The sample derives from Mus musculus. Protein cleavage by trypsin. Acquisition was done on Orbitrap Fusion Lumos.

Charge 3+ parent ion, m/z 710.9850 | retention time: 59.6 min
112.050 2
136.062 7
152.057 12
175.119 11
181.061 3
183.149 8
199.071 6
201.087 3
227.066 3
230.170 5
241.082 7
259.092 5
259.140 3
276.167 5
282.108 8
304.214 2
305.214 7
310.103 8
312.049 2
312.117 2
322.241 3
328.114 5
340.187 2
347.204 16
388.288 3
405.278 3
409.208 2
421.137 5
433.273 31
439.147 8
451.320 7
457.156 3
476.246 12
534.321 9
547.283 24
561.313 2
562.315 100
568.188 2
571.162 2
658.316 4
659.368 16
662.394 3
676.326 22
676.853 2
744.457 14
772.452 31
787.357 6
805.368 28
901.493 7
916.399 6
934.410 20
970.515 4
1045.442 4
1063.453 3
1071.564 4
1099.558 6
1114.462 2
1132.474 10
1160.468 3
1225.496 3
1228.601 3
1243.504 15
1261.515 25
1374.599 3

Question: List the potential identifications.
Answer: [TMTpro]-QEPIES[Phospho]EEEEAEATR
Match probability: 99%
Close rivals: n/a

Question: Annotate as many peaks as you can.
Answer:
m/z 562.315: b2
m/z 433.273: b1
m/z 772.452: b4
m/z 805.368: y7
m/z 1261.515: y11-H3PO4
m/z 547.283: y5
m/z 676.326: y6
m/z 934.410: y8
m/z 347.204: y3
m/z 659.368: b3
m/z 744.457: a4
m/z 476.246: y4
m/z 175.119: y1
m/z 1132.474: y10-H3PO4
m/z 534.321: a2
m/z 305.214: cleaved tag
m/z 241.082: internal-EE-H2O
m/z 901.493: b5
m/z 787.357: y7-H2O
m/z 1099.558: b7-H3PO4
m/z 916.399: y8-H2O
m/z 259.092: internal-EE
m/z 276.167: y2
m/z 970.515: b6-H3PO4
m/z 658.316: y6-H2O
m/z 1045.442: y9-H2O
m/z 259.140: y2-NH3
m/z 405.278: a1
m/z 1374.599: y12-H3PO4
m/z 201.087: internal-EA
m/z 1063.453: y9
m/z 1228.601: b8-H3PO4
m/z 340.187: internal-EPI

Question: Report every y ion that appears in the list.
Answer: y1, y2, y3, y4, y5, y6, y7, y8 and y9.

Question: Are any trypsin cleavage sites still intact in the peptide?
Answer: Count: 0.

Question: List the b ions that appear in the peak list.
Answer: b1, b2, b3, b4 and b5.

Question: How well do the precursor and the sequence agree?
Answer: m/z calculated: 710.9848. Resulting error: +0.2 ppm.